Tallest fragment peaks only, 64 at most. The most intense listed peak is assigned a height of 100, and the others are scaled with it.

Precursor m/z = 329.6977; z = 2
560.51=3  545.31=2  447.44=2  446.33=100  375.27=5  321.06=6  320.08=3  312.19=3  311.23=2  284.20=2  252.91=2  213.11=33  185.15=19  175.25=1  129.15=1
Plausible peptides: {"LVAGGNK": "98%"}
Mods: none
Precursor error: -0.2 ppm
Matched intensity: 87%
Cleavages seen: 2 of 6
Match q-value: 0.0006
Precursor neutral mass: 657.381 Da
Order not shown by the fragments: L1-V2, G4-K7
Peak labels: a2 (185.15); b2 (213.11); b3 (284.20); y4 (375.27); y5 (446.33); y5 isotope (447.44)

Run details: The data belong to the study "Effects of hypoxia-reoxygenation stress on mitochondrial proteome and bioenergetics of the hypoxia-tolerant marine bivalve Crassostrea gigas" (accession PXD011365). Sample: Magallana gigas. Conditions of this sample: material: gill mitochondria. The proteins underwent trypsin digestion. Ions fragmented via CID. Fragments were measured at unit resolution, so match them within 0.5 m/z.